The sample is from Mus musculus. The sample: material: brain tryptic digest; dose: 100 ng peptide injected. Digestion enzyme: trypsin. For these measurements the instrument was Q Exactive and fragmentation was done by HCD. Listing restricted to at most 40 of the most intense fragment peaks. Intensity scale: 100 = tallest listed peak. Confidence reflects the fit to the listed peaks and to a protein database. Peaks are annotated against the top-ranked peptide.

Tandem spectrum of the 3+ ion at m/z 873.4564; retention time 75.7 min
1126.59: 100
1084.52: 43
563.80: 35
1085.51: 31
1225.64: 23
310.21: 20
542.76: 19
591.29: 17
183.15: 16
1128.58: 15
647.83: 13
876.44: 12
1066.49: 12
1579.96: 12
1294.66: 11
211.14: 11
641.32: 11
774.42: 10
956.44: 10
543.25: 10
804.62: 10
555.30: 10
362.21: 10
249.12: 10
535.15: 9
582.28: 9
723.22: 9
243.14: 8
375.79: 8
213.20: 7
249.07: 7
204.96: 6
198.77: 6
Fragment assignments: a(2) = 183.15, b(2) = 211.14, internal-LE = 243.14, internal-PLV = 310.21, b(10)++ = 542.76, y(10)++ = 563.80, b(11)-H2O++ = 582.28, b(11)++ = 591.29, b(12)++ = 647.83, b(9) = 956.44, b(10)-H2O = 1066.49, b(10) = 1084.52, y(10) = 1126.59, b(21)-H2O++ = 1128.58, y(11) = 1225.64, b(12) = 1294.66
Candidate: LPGDHSYVSQPLVVPADQQLEIGR
Estimated confidence: 90%
Formula: C116H184N32O37; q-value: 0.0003; Measured neutral mass: 2617.347 Da